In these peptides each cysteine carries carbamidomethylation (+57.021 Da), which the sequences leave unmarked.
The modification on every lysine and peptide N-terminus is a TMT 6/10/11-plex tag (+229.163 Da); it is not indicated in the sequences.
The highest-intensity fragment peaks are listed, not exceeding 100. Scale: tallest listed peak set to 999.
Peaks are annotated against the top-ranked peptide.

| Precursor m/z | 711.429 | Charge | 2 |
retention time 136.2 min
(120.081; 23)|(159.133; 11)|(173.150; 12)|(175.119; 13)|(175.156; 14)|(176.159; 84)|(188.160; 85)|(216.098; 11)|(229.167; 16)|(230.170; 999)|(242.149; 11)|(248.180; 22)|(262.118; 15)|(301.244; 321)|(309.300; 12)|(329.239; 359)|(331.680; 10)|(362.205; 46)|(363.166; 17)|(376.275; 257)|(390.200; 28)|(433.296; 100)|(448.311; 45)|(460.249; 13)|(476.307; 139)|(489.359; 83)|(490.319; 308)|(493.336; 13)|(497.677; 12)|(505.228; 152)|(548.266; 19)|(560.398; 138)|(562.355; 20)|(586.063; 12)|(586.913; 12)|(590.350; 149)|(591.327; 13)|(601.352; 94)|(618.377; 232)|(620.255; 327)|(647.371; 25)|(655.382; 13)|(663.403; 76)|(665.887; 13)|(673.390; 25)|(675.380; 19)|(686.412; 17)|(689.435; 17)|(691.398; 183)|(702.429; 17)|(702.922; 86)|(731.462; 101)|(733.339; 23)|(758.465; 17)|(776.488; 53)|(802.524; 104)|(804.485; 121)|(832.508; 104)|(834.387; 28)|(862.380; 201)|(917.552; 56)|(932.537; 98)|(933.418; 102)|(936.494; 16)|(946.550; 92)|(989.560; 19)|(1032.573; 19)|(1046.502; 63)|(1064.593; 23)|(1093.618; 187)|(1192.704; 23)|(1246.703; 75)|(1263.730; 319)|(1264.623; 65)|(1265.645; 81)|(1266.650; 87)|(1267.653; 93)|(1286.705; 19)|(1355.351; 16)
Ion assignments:
376.28 y1 +K
433.30 y2 +G
490.32 y3 +G
618.38 y4 +Q
731.46 y5 +L
832.51 y6 +T
946.55 y7 +N
1093.62 y8 +F
329.24 b1 +V
476.31 b2 +F
590.35 b3 +N
691.40 b4 +T
804.49 b5 +L
932.54 b6 +Q
989.56 b7 +G
601.35 y4-NH3
673.39 b4-H2O
301.24 a1
448.31 a2
562.36 a3
663.40 a4
776.49 a5
702.43 precursor-H2O^2
702.92 precursor-NH3^2
216.10 internal-NT
242.15 internal-LQ
262.12 internal-FN
363.17 internal-FNT
120.08 imm F
230.17 tag ion
Hits:
* VFNTLQGGK - almost certain, 99%
Species: Homo sapiens
Measured neutral mass: 1420.843 Da
Specificity: one end was not made by the enzyme
Stretches of unproven order: none

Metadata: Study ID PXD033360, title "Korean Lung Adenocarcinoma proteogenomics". Source organism: Homo sapiens. Conditions of this sample: material: lung tissue; clinical group: never-smoker lung adenocarcinoma without EGFR or ALK alteration; extract: tryptic peptides, high-pH reversed-phase fraction, global proteome; fraction: 24. Digested with trypsin. Instrument: Q Exactive; fragmentation: HCD.